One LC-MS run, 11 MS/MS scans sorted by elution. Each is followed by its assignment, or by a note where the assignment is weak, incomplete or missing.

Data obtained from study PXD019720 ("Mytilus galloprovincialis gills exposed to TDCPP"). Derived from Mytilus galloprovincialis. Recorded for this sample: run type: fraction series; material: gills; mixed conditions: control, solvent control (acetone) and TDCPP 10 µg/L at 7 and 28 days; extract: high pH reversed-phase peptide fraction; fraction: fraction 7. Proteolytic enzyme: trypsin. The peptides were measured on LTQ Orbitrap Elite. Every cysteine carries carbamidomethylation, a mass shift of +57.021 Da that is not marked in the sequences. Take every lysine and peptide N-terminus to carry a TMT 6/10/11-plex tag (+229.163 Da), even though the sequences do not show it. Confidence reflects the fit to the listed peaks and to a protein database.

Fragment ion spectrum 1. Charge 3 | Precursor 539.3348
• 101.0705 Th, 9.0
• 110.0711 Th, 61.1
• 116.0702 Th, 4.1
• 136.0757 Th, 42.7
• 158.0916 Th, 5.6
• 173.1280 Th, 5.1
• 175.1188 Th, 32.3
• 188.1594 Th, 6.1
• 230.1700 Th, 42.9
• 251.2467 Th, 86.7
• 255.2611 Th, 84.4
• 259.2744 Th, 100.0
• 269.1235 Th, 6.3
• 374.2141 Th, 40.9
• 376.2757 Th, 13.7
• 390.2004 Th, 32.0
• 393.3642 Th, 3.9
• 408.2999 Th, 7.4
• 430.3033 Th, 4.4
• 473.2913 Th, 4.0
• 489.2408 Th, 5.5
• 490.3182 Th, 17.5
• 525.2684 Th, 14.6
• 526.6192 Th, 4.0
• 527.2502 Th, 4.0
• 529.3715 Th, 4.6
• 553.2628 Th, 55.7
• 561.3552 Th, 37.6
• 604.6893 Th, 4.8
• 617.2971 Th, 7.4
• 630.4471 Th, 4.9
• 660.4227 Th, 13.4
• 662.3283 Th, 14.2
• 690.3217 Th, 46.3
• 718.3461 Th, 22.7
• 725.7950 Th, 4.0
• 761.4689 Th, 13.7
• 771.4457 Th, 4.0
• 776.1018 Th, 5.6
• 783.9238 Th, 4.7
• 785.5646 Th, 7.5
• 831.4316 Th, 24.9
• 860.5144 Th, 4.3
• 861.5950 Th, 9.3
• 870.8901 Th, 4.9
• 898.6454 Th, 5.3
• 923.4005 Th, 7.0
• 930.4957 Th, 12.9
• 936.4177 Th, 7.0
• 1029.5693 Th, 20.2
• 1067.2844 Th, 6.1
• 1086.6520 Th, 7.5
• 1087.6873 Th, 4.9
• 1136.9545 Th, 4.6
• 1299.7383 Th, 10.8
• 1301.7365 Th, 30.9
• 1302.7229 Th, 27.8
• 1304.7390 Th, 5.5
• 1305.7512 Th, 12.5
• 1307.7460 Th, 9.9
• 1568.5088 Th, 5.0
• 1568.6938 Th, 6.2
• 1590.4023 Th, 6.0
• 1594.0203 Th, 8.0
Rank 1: KVVLTQDAQR
Certainty: 0.99
Other candidates: none
Modified residues: only the fixed ones; Formula: C65[13C]8H128N18[15N]2O20; Error: +0.2 ppm; Bond coverage: 8 of 9; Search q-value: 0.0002; Taxon: Mytilus galloprovincialis
Fragment annotation:
ion	m/z
Q immonium	101.0705
y1-NH3	158.0916
y1	175.1188
whole tag	230.1700
y3	374.2141
y4	489.2408
y5	617.2971
y6	718.3461
b3	785.5646
y7	831.4316
b4	898.6454
y8	930.4957
y9	1029.5693

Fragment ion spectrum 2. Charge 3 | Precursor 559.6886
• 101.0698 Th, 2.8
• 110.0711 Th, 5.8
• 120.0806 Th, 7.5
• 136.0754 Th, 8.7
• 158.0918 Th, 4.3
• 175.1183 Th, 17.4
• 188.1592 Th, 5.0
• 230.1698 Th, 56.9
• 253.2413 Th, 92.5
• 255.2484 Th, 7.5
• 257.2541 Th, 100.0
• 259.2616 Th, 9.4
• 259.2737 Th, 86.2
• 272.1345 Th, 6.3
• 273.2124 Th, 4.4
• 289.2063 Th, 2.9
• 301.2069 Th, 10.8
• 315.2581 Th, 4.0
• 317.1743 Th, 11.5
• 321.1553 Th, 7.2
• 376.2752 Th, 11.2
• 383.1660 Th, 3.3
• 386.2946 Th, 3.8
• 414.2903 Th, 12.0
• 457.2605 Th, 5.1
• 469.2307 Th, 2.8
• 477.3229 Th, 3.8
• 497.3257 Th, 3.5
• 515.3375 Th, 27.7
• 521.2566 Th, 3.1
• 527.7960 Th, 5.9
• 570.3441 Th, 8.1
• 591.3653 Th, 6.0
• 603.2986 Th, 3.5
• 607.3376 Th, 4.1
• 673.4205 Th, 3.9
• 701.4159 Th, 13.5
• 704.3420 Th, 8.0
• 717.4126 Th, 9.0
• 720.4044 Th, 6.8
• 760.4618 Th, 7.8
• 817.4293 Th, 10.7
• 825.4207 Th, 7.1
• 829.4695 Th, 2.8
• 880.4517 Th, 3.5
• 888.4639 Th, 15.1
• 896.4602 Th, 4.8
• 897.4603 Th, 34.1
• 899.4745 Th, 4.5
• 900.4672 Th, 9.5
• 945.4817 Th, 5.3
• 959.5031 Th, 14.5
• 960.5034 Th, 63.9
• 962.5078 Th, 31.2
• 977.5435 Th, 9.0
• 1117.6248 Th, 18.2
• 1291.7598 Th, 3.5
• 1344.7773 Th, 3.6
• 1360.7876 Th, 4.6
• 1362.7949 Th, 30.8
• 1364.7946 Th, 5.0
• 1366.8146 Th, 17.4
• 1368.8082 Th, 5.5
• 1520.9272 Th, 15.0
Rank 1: LKGSLENTK
Certainty: 0.90
Other candidates: none
Modified residues: only the fixed ones; Formula: C66[13C]12H136N15[15N]3O21; Error: -0.1 ppm; Bond coverage: 5 of 8; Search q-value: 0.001; Taxon: Mytilus galloprovincialis
Fragment annotation:
ion	m/z
whole tag	230.1698
a1	315.2581
y1	376.2752
y2	477.3229
y3	591.3653
y4	720.4044
y7	977.5435

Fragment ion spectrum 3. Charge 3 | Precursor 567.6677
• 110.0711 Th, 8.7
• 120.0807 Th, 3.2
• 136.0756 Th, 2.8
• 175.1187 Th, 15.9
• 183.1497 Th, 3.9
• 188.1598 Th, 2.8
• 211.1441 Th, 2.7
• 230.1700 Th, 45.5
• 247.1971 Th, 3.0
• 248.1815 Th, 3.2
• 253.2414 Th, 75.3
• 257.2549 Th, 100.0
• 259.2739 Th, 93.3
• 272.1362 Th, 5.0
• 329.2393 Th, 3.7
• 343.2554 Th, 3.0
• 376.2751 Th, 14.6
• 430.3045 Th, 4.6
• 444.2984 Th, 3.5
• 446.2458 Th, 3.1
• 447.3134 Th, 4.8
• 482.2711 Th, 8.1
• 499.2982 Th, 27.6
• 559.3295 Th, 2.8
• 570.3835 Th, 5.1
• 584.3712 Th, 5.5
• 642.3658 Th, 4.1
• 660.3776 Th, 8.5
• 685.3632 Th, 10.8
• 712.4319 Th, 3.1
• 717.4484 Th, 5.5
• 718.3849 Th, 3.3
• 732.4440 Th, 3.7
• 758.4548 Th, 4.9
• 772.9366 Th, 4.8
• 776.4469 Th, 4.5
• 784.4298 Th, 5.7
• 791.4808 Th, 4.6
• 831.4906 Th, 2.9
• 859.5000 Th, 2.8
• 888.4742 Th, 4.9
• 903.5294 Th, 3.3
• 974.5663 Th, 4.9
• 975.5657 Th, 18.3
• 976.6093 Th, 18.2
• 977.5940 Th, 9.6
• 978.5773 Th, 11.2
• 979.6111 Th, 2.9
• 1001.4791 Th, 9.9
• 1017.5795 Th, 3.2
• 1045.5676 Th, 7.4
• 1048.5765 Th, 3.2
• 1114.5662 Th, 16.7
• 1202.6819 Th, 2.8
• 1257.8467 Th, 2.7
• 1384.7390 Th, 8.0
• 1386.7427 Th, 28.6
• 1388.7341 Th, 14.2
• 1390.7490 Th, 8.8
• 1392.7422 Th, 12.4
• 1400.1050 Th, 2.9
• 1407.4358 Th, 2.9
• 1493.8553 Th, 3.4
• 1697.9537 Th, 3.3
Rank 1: KLGCVGEPLNR
Certainty: 0.90
Other candidates: none
Modified residues: only the fixed ones; Formula: C68[13C]8H131N19[15N]2O20S; Error: +0.2 ppm; Bond coverage: 6 of 10; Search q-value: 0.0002; Taxon: Mytilus galloprovincialis
Fragment annotation:
ion	m/z
y1	175.1187
whole tag	230.1700
y2-NH3	272.1362
y4-NH3	482.2711
y4	499.2982
y6	685.3632
y7	784.4298
y9	1001.4791
y10	1114.5662

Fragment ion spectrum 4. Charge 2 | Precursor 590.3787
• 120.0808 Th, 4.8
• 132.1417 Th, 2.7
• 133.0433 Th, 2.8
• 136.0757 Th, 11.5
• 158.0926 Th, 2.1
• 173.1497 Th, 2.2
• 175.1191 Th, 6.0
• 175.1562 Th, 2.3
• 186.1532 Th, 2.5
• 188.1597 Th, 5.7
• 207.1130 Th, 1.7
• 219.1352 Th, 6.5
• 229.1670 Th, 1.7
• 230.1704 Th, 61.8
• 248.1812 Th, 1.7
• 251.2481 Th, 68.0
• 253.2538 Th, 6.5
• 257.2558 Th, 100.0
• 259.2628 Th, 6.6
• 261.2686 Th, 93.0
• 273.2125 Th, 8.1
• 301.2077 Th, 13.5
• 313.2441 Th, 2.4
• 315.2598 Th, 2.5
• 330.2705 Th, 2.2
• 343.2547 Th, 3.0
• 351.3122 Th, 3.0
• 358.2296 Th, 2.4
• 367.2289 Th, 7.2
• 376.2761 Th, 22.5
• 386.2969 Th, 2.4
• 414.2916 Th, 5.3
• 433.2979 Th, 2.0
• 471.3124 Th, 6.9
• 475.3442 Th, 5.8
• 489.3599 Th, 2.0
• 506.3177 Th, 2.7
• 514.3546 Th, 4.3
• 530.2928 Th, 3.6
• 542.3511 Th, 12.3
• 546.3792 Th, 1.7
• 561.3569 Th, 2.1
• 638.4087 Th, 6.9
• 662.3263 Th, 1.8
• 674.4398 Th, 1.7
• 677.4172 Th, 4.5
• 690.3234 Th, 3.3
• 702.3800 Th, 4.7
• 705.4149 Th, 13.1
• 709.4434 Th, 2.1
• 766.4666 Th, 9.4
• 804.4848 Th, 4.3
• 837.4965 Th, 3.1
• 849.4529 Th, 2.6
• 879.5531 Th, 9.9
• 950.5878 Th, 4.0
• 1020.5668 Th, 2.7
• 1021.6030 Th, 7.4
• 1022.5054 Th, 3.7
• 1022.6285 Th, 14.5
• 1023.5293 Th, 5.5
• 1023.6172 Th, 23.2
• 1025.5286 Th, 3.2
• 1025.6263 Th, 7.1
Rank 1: ALGAYVK
Certainty: 0.99
Other candidates: none
Modified residues: only the fixed ones; Formula: C50[13C]8H96N10[15N]2O13; Error: -0.0 ppm; Bond coverage: 6 of 6; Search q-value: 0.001; Taxon: Mytilus galloprovincialis
Fragment annotation:
ion	m/z
Y immonium	136.0757
whole tag	230.1704
a1	273.2125
b1	301.2077
y1	376.2761
a2	386.2969
b2	414.2916
b3	471.3124
y2	475.3442
a4	514.3546
b4	542.3511
y3	638.4087
a5	677.4172
b5	705.4149
y4	709.4434
y5	766.4666
b6	804.4848
y6	879.5531

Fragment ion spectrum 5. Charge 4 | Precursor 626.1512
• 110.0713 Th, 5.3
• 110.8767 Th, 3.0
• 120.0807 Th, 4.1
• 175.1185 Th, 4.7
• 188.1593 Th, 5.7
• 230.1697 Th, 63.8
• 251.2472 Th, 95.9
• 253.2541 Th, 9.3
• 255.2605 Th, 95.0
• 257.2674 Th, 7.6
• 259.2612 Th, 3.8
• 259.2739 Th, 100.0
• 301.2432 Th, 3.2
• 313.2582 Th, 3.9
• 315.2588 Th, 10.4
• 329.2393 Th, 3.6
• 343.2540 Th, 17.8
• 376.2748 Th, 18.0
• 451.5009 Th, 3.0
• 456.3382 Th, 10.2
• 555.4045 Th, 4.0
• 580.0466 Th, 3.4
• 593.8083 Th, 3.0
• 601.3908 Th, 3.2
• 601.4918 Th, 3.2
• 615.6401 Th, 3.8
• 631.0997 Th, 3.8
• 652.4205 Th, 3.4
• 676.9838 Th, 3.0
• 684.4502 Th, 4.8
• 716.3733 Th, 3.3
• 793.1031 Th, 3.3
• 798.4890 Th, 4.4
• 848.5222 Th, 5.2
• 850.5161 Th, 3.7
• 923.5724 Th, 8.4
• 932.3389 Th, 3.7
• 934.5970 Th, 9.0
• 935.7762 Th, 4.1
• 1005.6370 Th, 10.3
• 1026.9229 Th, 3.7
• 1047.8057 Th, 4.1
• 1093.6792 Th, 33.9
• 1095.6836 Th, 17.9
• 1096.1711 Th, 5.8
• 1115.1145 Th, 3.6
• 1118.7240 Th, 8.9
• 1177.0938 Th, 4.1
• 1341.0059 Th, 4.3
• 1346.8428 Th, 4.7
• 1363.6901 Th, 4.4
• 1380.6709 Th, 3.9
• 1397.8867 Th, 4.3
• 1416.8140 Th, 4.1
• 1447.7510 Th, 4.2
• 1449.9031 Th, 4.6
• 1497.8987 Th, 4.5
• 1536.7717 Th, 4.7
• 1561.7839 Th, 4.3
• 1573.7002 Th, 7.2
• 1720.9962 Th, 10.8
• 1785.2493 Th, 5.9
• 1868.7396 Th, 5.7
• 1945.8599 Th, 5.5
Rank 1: ILVENKDILASNKK
Certainty: 0.90
Other candidates: none
Modified residues: only the fixed ones; Formula: C102[13C]16H205N23[15N]4O30; Error: -0.3 ppm; Bond coverage: 10 of 13; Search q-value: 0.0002; Taxon: Mytilus galloprovincialis
Fragment annotation:
ion	m/z
whole tag	230.1697
a1	315.2588
b1	343.2540
y1	376.2748
b2	456.3382
b3	555.4045
b4	684.4502
b5	798.4890
y4	934.5970
y5	1005.6370
y6	1118.7240
y8	1346.8428

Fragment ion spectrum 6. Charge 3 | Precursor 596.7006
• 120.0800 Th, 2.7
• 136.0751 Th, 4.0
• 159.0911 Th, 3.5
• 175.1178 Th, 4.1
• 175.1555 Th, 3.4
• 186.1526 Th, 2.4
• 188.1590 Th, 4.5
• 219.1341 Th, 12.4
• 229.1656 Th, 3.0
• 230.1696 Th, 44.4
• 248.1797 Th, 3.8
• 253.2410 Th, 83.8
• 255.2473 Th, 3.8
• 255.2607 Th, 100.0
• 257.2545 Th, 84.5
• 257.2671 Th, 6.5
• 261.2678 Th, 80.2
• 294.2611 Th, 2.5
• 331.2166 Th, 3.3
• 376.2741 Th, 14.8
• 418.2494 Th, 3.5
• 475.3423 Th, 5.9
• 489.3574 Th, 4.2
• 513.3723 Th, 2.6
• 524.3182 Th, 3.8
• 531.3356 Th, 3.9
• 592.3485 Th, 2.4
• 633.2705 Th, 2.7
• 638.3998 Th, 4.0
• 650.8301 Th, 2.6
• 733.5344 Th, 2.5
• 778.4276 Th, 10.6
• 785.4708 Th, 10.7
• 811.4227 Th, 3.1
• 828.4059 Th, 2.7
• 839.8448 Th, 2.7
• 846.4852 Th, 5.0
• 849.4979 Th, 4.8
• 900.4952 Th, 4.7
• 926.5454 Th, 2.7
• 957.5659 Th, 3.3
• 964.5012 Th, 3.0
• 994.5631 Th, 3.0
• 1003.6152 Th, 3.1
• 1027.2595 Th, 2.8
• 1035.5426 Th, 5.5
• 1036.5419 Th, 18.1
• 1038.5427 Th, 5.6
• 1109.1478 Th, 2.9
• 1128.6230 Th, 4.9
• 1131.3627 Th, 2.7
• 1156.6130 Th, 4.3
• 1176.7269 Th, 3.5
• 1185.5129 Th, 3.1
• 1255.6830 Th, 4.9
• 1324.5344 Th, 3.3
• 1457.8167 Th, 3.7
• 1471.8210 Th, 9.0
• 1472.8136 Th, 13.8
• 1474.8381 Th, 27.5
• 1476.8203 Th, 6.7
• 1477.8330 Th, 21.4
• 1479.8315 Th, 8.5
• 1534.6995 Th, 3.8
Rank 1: TSLKDFYVK
Certainty: 0.90
Other candidates: none
Modified residues: only the fixed ones; Formula: C76[13C]12H141N14[15N]3O21; Error: -0.1 ppm; Bond coverage: 8 of 8; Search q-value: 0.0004; Taxon: Mytilus galloprovincialis
Fragment annotation:
ion	m/z
F immonium	120.0800
Y immonium	136.0751
whole tag	230.1696
b1	331.2166
y1	376.2741
b2	418.2494
y2	475.3423
b3	531.3356
y3	638.3998
y4	785.4708
y5	900.4952
b5	1003.6152

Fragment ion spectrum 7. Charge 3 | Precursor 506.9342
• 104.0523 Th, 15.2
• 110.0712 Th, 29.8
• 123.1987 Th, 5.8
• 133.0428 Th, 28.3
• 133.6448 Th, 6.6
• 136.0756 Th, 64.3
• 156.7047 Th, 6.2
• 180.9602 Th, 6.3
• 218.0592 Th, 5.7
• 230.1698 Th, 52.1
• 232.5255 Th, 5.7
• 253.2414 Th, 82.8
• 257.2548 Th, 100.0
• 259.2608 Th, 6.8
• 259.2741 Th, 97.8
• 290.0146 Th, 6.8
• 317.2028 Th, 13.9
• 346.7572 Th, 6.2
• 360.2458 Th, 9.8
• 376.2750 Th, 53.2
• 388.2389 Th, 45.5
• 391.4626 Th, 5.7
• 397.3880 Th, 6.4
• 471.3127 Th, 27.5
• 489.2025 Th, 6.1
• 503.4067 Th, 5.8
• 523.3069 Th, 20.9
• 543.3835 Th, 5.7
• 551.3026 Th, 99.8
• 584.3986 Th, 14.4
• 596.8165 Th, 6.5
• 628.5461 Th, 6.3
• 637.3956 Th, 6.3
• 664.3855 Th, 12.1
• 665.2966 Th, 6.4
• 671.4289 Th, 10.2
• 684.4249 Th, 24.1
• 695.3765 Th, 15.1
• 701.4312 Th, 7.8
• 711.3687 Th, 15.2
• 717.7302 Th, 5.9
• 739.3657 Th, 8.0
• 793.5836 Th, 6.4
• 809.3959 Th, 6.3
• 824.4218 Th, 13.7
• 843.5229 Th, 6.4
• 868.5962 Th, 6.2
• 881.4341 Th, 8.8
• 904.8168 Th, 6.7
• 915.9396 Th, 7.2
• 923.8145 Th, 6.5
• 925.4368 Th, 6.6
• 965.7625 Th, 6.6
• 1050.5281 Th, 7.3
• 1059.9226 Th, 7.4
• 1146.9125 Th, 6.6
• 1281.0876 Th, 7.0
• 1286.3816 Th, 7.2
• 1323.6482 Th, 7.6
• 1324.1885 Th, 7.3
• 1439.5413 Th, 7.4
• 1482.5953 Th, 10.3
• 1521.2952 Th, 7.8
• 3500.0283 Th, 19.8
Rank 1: SAYLCGMMK
Certainty: 0.99
Other candidates: none
Modified residues: only the fixed ones; Formula: C60[13C]8H113N13[15N]2O17S3; Error: -0.2 ppm; Bond coverage: 7 of 8; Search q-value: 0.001; Taxon: Mytilus galloprovincialis
Fragment annotation:
ion	m/z
M immonium	104.0523
C(cam) immonium	133.0428
Y immonium	136.0756
whole tag	230.1698
b1	317.2028
a2	360.2458
y1	376.2750
b2	388.2389
a3	523.3069
b3	551.3026
b4	664.3855
y4	695.3765
b5	824.4218
b6	881.4341

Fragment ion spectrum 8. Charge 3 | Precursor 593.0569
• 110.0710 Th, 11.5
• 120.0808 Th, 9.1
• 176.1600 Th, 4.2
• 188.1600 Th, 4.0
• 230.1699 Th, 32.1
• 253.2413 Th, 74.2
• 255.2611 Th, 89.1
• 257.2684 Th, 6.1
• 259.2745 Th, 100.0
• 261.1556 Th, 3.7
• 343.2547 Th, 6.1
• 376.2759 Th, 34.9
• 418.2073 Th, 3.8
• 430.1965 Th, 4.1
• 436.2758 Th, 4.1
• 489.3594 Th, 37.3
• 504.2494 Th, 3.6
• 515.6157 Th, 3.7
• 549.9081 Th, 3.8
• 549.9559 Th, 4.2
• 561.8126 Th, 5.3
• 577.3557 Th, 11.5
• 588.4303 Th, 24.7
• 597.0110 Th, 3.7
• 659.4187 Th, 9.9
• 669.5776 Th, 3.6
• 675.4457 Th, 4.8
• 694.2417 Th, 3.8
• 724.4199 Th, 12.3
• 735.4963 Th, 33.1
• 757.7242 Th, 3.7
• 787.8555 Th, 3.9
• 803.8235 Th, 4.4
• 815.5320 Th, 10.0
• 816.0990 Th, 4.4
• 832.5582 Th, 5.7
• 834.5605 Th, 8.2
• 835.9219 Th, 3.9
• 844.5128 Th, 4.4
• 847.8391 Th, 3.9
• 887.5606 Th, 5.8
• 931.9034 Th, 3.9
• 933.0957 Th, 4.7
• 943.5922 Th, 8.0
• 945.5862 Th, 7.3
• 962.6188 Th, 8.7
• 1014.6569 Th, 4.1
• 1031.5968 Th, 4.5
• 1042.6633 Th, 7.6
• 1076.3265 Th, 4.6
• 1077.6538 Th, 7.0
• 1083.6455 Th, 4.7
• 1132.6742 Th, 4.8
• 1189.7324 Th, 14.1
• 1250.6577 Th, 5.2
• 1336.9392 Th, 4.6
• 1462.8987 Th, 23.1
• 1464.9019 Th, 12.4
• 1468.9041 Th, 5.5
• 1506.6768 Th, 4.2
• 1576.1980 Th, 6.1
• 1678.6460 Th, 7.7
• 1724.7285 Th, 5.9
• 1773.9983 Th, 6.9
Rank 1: LKDQVFVIK
Certainty: 0.99
Other candidates: none
Modified residues: only the fixed ones; Formula: C76[13C]12H148N15[15N]3O19; Error: +0.4 ppm; Bond coverage: 8 of 8; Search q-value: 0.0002
Fragment annotation:
ion	m/z
F immonium	120.0808
whole tag	230.1699
b1	343.2547
y1	376.2759
y2	489.3594
y3	588.4303
y4	735.4963
b3	815.5320
y5	834.5605
b4	943.5922
y6-NH3	945.5862
y6	962.6188
b5	1042.6633
y7	1077.6538
b6	1189.7324

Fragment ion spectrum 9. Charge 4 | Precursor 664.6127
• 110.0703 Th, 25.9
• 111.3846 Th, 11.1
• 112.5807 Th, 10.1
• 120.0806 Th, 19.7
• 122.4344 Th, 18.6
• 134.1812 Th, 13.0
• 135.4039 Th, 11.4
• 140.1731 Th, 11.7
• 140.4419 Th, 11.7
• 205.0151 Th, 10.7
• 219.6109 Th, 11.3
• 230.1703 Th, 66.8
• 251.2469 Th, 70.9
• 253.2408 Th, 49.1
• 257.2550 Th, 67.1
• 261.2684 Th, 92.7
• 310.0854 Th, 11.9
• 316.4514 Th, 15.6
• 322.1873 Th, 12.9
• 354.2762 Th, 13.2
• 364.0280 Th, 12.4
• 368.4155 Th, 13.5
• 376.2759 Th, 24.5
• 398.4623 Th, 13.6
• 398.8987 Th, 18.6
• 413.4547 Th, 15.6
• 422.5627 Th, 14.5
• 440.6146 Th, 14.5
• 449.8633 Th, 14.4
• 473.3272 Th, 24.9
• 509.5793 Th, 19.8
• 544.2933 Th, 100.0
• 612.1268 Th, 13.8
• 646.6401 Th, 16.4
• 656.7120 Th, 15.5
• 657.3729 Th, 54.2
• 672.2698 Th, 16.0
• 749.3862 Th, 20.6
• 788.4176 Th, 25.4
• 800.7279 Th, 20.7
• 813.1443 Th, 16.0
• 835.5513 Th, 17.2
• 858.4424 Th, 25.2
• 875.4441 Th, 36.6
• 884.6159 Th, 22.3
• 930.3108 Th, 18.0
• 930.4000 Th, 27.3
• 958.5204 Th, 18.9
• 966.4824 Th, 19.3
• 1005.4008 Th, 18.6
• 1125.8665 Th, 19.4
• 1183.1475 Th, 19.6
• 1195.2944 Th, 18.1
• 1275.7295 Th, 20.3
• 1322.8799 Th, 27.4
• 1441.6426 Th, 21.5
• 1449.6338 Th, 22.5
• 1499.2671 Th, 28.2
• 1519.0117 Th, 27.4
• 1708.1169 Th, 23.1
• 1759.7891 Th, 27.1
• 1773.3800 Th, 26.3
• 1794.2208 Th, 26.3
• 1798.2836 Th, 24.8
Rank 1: AQDLMSLGGADFMQMKPK
Certainty: 0.90
Other candidates: none
Modified residues: only the fixed ones; Formula: C108[13C]12H198N25[15N]3O32S3; Error: +0.5 ppm; Bond coverage: 6 of 17; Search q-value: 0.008; Taxon: Mytilus galloprovincialis
Fragment annotation:
ion	m/z
F immonium	120.0806
whole tag	230.1703
y1	376.2759
y2	473.3272
b3	544.2933
b4	657.3729
b5	788.4176
b6	875.4441

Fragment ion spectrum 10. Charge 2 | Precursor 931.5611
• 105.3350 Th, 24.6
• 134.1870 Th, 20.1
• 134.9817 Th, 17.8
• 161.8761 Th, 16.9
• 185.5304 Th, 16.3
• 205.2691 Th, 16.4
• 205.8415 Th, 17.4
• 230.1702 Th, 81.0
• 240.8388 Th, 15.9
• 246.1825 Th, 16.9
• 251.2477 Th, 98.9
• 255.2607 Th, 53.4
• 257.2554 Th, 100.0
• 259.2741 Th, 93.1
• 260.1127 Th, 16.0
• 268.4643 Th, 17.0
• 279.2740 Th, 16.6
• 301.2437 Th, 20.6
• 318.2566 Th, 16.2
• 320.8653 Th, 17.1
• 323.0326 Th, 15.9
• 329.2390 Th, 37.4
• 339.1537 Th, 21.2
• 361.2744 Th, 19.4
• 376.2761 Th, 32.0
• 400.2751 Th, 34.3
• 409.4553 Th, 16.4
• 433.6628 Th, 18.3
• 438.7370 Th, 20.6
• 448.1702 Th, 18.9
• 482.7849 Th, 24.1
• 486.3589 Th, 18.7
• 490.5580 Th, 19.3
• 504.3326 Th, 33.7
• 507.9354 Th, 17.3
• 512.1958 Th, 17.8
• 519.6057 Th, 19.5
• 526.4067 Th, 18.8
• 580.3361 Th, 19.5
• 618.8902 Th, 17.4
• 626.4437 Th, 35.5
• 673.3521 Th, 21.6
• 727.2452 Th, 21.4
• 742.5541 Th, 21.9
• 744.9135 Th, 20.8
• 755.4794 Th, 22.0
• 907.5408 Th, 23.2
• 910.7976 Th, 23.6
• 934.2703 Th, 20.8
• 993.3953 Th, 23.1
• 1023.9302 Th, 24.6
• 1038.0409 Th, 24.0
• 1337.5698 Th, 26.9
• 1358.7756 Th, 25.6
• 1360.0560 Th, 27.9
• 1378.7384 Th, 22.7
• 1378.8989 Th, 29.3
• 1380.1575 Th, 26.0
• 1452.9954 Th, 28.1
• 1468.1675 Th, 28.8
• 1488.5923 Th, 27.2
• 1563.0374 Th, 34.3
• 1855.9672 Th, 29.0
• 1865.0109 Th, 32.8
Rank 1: VALLESQFLQQK
Certainty: 0.90
Other candidates: none
Modified residues: only the fixed ones; Formula: C80[13C]8H146N18[15N]2O23; Error: -0.1 ppm; Bond coverage: 6 of 11; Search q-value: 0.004; Taxon: Mytilus galloprovincialis
Fragment annotation:
ion	m/z
whole tag	230.1702
a1	301.2437
b1	329.2390
y1	376.2761
b2	400.2751
y2	504.3326
b4	626.4437
b5	755.4794
b10	1358.7756

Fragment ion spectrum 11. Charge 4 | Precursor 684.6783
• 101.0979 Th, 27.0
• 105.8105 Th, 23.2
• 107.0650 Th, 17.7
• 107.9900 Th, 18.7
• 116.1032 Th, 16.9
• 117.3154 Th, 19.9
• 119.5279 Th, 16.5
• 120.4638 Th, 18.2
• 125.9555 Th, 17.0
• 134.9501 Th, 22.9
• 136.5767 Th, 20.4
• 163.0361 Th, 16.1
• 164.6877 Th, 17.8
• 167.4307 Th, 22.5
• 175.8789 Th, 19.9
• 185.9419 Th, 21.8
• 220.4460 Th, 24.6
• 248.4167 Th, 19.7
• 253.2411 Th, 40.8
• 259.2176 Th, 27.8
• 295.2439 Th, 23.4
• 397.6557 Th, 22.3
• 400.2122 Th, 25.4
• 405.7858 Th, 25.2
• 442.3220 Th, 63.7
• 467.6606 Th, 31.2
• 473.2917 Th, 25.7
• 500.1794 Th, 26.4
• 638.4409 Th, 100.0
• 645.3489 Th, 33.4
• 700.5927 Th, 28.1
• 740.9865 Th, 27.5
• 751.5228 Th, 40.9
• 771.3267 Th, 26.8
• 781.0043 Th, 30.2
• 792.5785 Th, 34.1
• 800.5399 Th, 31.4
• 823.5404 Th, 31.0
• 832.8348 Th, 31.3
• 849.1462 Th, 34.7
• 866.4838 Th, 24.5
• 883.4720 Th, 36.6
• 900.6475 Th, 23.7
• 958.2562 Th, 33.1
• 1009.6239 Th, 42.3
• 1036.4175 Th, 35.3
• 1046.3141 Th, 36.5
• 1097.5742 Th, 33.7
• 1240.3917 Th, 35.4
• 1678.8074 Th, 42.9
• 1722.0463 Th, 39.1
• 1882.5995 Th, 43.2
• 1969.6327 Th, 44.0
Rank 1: LVPVLQELLNDDKPLTIK
Certainty: 0.60
Other candidates: none
Fragment annotation:
ion	m/z
b2	442.3220
b4	638.4409
b5	751.5228
y5	800.5399